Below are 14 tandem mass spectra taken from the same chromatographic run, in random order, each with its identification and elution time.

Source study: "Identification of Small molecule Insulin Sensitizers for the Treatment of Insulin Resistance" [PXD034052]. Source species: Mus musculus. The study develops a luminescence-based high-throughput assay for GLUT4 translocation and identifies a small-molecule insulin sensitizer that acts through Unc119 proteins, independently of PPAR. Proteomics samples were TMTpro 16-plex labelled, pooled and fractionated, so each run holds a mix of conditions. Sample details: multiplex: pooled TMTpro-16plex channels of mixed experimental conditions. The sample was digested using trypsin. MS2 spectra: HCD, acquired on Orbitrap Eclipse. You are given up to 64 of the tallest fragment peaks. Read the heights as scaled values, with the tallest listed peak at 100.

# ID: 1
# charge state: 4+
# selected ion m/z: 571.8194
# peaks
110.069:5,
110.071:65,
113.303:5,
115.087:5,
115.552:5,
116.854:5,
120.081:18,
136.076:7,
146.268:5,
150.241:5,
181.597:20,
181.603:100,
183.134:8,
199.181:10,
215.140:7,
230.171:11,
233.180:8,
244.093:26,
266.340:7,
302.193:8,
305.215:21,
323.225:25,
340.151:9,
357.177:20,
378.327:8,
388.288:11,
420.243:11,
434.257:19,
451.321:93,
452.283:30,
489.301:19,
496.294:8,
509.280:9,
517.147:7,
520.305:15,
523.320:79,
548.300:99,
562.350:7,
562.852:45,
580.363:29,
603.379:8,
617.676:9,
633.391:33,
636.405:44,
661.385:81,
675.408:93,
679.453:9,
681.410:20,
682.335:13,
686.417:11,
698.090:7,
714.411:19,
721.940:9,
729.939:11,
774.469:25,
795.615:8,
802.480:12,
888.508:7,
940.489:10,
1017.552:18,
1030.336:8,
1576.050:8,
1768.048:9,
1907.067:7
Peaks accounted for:
548.300,b_2
451.321,y_1
661.385,b_3
633.391,a_3
580.363,y_2
774.469,b_4
305.215,whole tag
681.410,y_3
357.177,int. INE
434.257,b_1
1017.552,b_6
520.305,a_2
940.489,y_6
562.350,y_2-H2O
888.508,b_5
Possible peptides:
1) [TMTpro]-ENIINELLTSGDTEK[TMTpro] (confidence 99%)
RT (min): 68.7

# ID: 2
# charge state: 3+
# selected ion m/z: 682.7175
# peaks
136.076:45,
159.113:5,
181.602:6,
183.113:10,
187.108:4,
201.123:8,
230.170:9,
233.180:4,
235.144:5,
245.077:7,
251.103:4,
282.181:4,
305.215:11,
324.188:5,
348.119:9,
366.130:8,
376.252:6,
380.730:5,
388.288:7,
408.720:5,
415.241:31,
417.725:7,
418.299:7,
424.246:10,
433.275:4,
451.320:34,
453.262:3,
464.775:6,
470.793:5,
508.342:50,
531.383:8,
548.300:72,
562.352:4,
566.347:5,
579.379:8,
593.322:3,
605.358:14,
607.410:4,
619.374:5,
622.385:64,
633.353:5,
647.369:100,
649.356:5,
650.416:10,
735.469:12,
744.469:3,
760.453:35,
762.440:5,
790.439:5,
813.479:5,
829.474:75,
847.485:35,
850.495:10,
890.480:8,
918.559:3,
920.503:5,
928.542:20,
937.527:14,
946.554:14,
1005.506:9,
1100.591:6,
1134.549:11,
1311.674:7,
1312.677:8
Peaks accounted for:
647.369,b_4
829.474,b_6-H2O
548.300,b_3
622.385,y_3
508.342,y_2
136.076,Y immonium
847.485,b_6
760.453,b_5
451.320,y_1
928.542,b_7-H2O
605.358,y_3-NH3
937.527,y_6
946.554,b_7
735.469,y_4
305.215,whole tag
183.113,int. IS-H2O
850.495,y_5
348.119,int. YSD-H2O
1312.677,b_10 13C
366.130,int. YSD
201.123,int. IS
1311.674,b_10
1100.591,y_7
376.252,b_1
619.374,a_4
920.503,y_6-NH3
159.113,int. SV-CO
187.108,int. SV
433.275,b_2
251.103,int. YS
918.559,a_7
Possible peptides:
1) [TMTpro]-AGDVISVYSDINGK[TMTpro] (confidence 99%)
RT (min): 42.2

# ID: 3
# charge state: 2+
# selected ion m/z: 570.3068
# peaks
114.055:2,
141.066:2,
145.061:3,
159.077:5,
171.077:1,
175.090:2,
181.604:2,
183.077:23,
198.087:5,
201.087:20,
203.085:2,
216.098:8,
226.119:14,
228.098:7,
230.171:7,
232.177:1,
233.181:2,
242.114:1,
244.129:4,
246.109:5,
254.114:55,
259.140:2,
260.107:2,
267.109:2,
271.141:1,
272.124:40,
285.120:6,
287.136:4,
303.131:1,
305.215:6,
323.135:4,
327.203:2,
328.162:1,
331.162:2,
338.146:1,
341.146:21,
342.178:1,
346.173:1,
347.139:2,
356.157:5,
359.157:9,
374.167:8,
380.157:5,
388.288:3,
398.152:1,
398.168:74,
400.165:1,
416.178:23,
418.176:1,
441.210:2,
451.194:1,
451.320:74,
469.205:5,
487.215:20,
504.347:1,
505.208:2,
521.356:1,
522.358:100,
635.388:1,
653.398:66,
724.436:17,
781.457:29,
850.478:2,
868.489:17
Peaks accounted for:
522.358,y_2
398.168,b_5-H2O
451.320,y_1
653.398,y_3
254.114,b_3-H2O
272.124,b_3
781.457,y_5
183.077,b_2-H2O
416.178,b_5
341.146,b_4-H2O
487.215,b_6
201.087,b_2
724.436,y_4
868.489,y_6
359.157,b_4
216.098,int. ASG
228.098,int. SAS-H2O
305.215,whole tag
159.077,int. SA
246.109,int. SAS
198.087,int. ASG-H2O
469.205,b_6-H2O
244.129,a_3
287.136,int. ASGA
145.061,int. SG
175.090,int. AM-CO
850.478,y_6-H2O
141.066,int. SA-H2O
114.055,b_1
347.139,int. SGAM
331.162,a_4
203.085,int. AM
260.107,int. GAM
504.347,y_2-H2O
303.131,int. SASG
635.388,y_3-H2O
Possible peptides:
1) [Acetyl]-ASASGAMAK[TMTpro] (confidence 99%)
RT (min): 7.2

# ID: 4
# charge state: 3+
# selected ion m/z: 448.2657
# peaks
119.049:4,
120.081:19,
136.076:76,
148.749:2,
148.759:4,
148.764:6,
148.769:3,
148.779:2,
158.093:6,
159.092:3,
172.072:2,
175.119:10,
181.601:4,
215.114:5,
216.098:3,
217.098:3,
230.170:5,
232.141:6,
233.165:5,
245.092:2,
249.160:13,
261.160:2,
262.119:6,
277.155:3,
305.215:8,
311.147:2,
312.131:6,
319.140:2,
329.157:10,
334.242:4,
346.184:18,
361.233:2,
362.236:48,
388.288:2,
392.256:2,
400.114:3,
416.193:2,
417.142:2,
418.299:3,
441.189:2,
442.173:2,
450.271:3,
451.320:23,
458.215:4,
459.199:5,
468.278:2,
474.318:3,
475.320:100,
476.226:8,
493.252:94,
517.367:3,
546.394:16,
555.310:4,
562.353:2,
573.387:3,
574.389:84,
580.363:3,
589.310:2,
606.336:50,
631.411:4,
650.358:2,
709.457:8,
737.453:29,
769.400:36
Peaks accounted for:
475.320,b_2
493.252,y_4
574.389,b_3
136.076,Y immonium
606.336,y_5
362.236,b_1
769.400,y_6
737.453,b_4
120.081,F immonium
346.184,y_3
546.394,a_3
249.160,int. YI-CO
329.157,y_3-NH3
175.119,y_1
305.215,whole tag
709.457,a_4
476.226,y_4-NH3
232.141,y_2
158.093,y_1-NH3
262.119,int. FN
215.114,y_2-NH3
233.165,int. IF-CO
334.242,a_1
277.155,int. YI
172.072,int. NG
319.140,int. FNG
589.310,y_5-NH3
261.160,int. IF
Possible peptides:
1) [TMTpro]-GLVYIFNGR (confidence 99%)
RT (min): 44.6

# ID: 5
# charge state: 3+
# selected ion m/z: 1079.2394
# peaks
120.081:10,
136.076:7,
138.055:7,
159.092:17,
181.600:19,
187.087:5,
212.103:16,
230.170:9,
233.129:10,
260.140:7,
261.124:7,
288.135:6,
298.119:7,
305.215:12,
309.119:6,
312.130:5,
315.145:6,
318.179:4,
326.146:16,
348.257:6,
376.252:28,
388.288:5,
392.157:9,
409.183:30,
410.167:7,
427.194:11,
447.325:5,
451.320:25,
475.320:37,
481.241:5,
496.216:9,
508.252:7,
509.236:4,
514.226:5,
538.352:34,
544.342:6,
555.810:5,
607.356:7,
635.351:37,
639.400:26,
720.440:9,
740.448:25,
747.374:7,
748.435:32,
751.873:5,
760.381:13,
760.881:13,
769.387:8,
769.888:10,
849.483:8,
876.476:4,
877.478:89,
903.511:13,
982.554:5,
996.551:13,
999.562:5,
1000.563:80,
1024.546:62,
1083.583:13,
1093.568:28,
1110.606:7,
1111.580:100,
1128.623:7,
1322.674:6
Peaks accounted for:
1111.580,b_7
877.478,b_5
1000.563,y_6
1024.546,b_6
475.320,b_2
635.351,b_3
538.352,y_2
748.435,b_4
376.252,b_1
1093.568,b_7-H2O
639.400,y_3
740.448,y_4
451.320,y_1
159.092,W immonium
326.146,int. PNN
212.103,int. PN
1083.583,a_7
996.551,a_6
903.511,y_5
305.215,whole tag
427.194,int. PNNT
233.129,int. PY-CO
120.081,F immonium
720.440,a_4
849.483,a_5
261.124,int. PY
136.076,Y immonium
1110.606,y_7-H2O
1128.623,y_7
260.140,int. TW-CO
607.356,a_3
288.135,int. TW
1322.674,b_9
315.145,int. WQ
348.257,a_1
982.554,y_6-H2O
555.810,y_7-H2O++
447.325,a_2
Possible peptides:
1) [TMTpro]-AVC[Carbamidomethyl]LEFSPNNTVLATWQPYTTSK[TMTpro] (confidence 99%)
RT (min): 74.1

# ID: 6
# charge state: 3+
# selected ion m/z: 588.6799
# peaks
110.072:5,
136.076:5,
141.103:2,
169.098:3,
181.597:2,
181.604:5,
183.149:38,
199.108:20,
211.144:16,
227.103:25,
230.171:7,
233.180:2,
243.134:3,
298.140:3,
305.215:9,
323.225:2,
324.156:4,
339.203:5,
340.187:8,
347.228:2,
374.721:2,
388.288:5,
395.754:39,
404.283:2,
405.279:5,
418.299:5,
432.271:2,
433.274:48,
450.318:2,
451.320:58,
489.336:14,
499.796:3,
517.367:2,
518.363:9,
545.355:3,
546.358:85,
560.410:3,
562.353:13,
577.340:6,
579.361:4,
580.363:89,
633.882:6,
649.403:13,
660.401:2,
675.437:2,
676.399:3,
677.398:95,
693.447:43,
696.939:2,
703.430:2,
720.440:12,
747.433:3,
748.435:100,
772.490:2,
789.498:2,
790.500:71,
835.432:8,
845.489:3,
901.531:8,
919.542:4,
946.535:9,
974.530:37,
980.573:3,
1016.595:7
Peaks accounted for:
748.435,b_4
677.398,b_3
580.363,y_2
546.358,b_2
790.500,y_4
451.320,y_1
433.274,b_1
693.447,y_3
395.754,y_4++
183.149,int. PL-CO
974.530,b_6
227.103,int. PE
199.108,int. PE-CO
211.144,int. PL
649.403,a_3
562.353,y_2-H2O
720.440,a_4
305.215,whole tag
518.363,a_2
946.535,a_6
901.531,y_5-H2O
340.187,int. EPL
1016.595,y_6
405.279,a_1
919.542,y_5
324.156,int. PEP
499.796,y_6-H2O++
298.140,int. APE
243.134,int. LE
169.098,int. AP
845.489,b_5
772.490,y_4-H2O
347.228,y_3++
141.103,int. AP-CO
675.437,y_3-H2O
Possible peptides:
1) [TMTpro]-QLMAPEPLEK[TMTpro] (confidence 99%)
RT (min): 34.5

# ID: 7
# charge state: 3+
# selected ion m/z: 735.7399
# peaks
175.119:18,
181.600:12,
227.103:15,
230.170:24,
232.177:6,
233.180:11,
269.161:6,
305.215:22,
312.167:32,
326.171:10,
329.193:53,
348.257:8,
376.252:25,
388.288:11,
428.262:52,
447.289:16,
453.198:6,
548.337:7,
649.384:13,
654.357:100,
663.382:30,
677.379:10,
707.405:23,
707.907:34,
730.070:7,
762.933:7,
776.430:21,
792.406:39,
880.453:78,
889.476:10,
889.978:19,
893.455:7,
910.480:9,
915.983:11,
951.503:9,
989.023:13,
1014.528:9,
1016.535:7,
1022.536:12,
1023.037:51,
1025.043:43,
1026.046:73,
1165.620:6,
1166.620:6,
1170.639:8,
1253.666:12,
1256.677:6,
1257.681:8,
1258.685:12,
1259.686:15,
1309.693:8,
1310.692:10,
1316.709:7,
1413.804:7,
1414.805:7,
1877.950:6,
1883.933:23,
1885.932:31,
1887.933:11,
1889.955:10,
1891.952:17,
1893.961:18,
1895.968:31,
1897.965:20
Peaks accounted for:
654.357,y_6
880.453,y_8
329.193,y_3
428.262,y_4
792.406,b_5
707.907,y_10++ 13C
312.167,y_3-NH3
663.382,b_7++
376.252,b_1
707.405,y_10++
305.215,whole tag
776.430,b_9++
889.978,b_11++ 13C
175.119,y_1
447.289,b_2
227.103,int. PE
649.384,a_4
326.171,int. PEV
889.476,b_11++
677.379,b_4
348.257,a_1
548.337,b_3
730.070,precursor-NH3+++
893.455,b_6
1414.805,y_10 13C
1413.804,y_10
453.198,int. PEPE
Possible peptides:
1) [TMTpro]-AATEDTK[TMTpro]PEPEVPGR (confidence 99%)
RT (min): 8.3

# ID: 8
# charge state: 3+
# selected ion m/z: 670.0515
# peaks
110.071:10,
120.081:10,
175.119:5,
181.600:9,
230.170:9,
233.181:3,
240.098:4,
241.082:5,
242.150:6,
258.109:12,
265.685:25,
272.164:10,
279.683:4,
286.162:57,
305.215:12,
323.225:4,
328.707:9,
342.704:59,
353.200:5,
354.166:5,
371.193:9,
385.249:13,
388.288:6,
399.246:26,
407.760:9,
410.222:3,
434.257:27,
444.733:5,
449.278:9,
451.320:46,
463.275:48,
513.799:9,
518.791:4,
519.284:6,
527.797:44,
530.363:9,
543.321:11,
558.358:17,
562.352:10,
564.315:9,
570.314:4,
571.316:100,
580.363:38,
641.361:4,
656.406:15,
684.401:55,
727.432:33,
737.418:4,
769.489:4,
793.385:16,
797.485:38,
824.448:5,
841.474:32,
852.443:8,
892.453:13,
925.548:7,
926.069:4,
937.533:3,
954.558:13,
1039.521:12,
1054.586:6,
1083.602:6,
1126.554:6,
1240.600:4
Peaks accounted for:
571.316,b_2
342.704,b_3++
286.162,b_2++
684.401,b_3
463.275,b_5++
451.320,y_1
527.797,b_6++
580.363,y_2
797.485,b_4
727.432,y_3
841.474,y_4
434.257,b_1
399.246,b_4++
656.406,a_3
954.558,y_5
305.215,whole tag
258.109,int. QE
543.321,a_2
562.352,y_2-H2O
110.071,H immonium
120.081,F immonium
371.193,int. IQE
925.548,b_5
519.284,b_6-NH3++
242.150,int. IQ
1054.586,b_6
1083.602,y_6
824.448,y_4-NH3
518.791,b_6-H2O++
769.489,a_4
641.361,b_8++
240.098,int. QE-H2O
937.533,y_5-NH3
Possible peptides:
1) [TMTpro]-EHLIQELNFEK[TMTpro] (confidence 99%)
RT (min): 40.1

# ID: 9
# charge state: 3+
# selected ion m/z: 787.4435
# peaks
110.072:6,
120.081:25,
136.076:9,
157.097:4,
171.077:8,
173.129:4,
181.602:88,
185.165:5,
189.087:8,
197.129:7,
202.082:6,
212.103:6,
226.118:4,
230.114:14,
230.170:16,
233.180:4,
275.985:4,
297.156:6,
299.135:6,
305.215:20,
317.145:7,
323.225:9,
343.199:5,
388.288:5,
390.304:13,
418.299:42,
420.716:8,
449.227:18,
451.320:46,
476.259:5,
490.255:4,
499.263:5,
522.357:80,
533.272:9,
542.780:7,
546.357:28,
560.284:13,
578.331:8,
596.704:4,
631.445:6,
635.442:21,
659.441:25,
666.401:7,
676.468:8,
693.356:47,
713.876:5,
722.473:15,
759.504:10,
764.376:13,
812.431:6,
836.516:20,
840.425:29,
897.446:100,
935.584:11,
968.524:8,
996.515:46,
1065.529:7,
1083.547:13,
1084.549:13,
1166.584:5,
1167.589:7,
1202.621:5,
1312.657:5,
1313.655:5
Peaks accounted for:
897.446,b_5
522.357,y_2
693.356,b_3
451.320,y_1
996.515,b_6
418.299,b_1
840.425,b_4
120.081,F immonium
635.442,y_3
836.516,y_5
305.215,whole tag
722.473,y_4
230.114,int. TQ
1084.549,b_7 13C
1083.547,b_7
390.304,a_1
935.584,y_6
578.331,b_2
189.087,int. ST
968.524,a_6
171.077,int. ST-H2O
1167.589,b_8-H2O 13C
317.145,int. STQ
1065.529,b_7-H2O
812.431,a_4
202.082,int. NS
212.103,int. TQ-H2O
299.135,int. STQ-H2O
1166.584,b_8-H2O
1313.655,b_9 13C
1312.657,b_9
343.199,int. TQL
157.097,int. GV
Possible peptides:
1) [TMTpro]-LC[Carbamidomethyl]DFGVSTQLVNSIAK[TMTpro] (confidence 99%)
RT (min): 68.4

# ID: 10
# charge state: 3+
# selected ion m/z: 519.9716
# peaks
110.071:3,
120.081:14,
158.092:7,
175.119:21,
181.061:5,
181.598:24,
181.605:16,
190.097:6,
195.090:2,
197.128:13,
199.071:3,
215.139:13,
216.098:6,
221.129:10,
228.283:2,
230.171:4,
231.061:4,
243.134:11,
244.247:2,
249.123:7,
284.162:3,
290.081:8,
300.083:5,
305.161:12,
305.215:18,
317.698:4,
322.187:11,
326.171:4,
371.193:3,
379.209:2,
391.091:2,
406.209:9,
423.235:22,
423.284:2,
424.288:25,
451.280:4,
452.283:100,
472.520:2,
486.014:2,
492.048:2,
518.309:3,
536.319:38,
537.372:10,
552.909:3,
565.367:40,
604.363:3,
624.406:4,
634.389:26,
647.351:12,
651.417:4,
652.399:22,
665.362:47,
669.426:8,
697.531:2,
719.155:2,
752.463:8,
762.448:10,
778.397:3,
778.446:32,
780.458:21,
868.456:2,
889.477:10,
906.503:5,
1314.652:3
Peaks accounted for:
452.283,b_1
665.362,y_5
565.367,b_2
536.319,y_4
778.446,y_6
634.389,b_3-H2O
424.288,a_1
652.399,b_3
423.235,y_3
780.458,b_4
175.119,y_1
305.215,whole tag
120.081,F immonium
215.139,int. IT
197.128,int. IT-H2O
647.351,y_5-H2O
305.161,y_2-NH3
322.187,y_2
243.134,int. LE
889.477,y_7-NH3
537.372,a_2
221.129,int. TF-CO
762.448,b_4-H2O
406.209,y_3-NH3
752.463,a_4
158.092,y_1-NH3
249.123,int. TF
216.098,int. SQ
906.503,y_7
624.406,a_3
371.193,int. QLE
518.309,y_4-H2O
Possible peptides:
1) [TMTpro]-FLSQLEITFR (confidence 99%)
RT (min): 75.1

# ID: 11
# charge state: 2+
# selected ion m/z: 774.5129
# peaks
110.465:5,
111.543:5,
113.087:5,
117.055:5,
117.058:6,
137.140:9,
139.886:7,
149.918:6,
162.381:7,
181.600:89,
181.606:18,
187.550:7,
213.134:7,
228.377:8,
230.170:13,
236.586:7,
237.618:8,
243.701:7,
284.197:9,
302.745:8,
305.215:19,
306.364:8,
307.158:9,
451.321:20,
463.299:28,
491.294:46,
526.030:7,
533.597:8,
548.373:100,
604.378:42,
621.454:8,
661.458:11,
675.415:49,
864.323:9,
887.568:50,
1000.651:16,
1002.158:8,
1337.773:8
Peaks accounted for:
548.373,y_2
887.568,b_5
675.415,b_3
491.294,b_1
604.378,b_2
463.299,a_1
451.321,y_1
305.215,whole tag
1000.651,b_6
661.458,y_3
284.197,int. LAV
Possible peptides:
1) [TMTpro]-WLAVLLPK[TMTpro] (confidence 99%)
RT (min): 82.7

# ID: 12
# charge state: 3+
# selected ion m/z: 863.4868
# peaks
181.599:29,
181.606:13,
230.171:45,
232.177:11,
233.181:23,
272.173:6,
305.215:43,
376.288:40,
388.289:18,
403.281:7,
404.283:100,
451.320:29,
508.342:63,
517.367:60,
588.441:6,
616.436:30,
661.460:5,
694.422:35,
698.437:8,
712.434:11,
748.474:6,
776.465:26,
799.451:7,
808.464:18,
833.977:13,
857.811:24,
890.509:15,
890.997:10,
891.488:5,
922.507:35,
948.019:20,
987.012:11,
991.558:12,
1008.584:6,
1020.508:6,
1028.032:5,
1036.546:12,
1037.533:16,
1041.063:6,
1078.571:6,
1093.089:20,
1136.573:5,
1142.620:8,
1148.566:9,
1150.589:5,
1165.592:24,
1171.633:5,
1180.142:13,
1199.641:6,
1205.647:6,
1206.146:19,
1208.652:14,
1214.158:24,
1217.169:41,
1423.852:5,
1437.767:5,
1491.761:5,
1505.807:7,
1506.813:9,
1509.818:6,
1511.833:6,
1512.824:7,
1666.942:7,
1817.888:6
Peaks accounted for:
404.283,b_1
508.342,y_2
517.367,b_2
305.215,whole tag
376.288,a_1
694.422,y_3
922.507,y_5
616.436,b_3
451.320,y_1
776.465,b_4
857.811,precursor-NH3+++
1165.592,y_7
948.019,b_11++
1093.089,y_13++
808.464,y_4
1037.533,y_6
890.509,b_5
833.977,b_9++
991.558,b_6
1036.546,y_12++
712.434,b_7++
987.012,y_11++
890.997,b_10++
1148.566,y_7-NH3
1666.942,b_9
799.451,y_8++
748.474,a_4
1041.063,b_12++
1020.508,y_6-NH3
588.441,a_3
1028.032,y_12-NH3++
1423.852,b_7
Possible peptides:
1) [TMTpro]-VIVC[Carbamidomethyl]NTK[TMTpro]QDNNWGK[TMTpro] (confidence 99%)
RT (min): 22.4

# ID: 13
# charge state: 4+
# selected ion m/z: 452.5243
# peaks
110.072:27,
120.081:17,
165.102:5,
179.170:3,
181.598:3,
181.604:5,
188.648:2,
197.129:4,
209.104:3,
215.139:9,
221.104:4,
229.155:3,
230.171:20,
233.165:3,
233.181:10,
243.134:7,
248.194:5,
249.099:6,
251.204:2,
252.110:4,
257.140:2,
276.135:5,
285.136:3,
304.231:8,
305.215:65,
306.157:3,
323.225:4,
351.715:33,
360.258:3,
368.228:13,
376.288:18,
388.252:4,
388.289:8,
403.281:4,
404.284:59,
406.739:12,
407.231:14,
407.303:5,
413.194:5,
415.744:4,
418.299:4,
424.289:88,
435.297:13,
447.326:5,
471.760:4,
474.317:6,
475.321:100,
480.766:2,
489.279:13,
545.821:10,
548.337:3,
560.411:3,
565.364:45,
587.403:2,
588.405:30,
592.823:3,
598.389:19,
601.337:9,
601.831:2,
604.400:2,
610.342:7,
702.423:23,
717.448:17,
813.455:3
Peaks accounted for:
475.321,b_2
305.215,whole tag
404.284,b_1
565.364,y_2
351.715,y_3++
588.405,b_3
110.072,H immonium
702.423,y_3
376.288,a_1
717.448,b_4
120.081,F immonium
407.231,y_7+++
489.279,y_5++
545.821,y_6++
215.139,int. LE-CO
601.337,y_7-H2O++
610.342,y_7++
243.134,int. LE
447.326,a_2
276.135,int. FQ
413.194,int. FQH
252.110,int. HN
415.744,y_4++
548.337,y_2-NH3
560.411,a_3
813.455,y_4-NH3
601.831,y_7-NH3++
480.766,y_5-NH3++
Possible peptides:
1) [TMTpro]-VALEIFQHNK[TMTpro] (confidence 99%)
RT (min): 39.8

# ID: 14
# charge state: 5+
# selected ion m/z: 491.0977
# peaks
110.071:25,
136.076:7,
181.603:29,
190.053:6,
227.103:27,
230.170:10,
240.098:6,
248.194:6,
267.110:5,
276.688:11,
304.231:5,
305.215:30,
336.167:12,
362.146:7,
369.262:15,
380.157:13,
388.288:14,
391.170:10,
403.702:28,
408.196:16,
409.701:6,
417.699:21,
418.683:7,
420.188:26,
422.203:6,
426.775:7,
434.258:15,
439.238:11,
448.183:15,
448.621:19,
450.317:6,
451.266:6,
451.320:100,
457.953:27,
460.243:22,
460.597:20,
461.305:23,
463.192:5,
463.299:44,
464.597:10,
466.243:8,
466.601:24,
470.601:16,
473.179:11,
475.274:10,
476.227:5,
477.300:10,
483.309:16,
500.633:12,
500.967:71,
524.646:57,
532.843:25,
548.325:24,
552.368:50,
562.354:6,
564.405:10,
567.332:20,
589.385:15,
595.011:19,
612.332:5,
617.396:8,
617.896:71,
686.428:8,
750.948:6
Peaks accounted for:
451.320,y_1
617.896,b_6++
500.967,b_8+++
524.646,b_9+++
552.368,y_2
305.215,whole tag
457.953,b_7+++
532.843,b_4++
110.071,H immonium
548.325,b_10+++
567.332,b_11+++
483.309,b_3++
369.262,b_1++
589.385,b_5++
276.688,y_2++
686.428,b_7++
750.948,b_8++
267.110,int. HE
Possible peptides:
1) [TMTpro]-K[TMTpro]PMVLGHEAAGTVTK[TMTpro] (confidence 99%)
RT (min): 17.4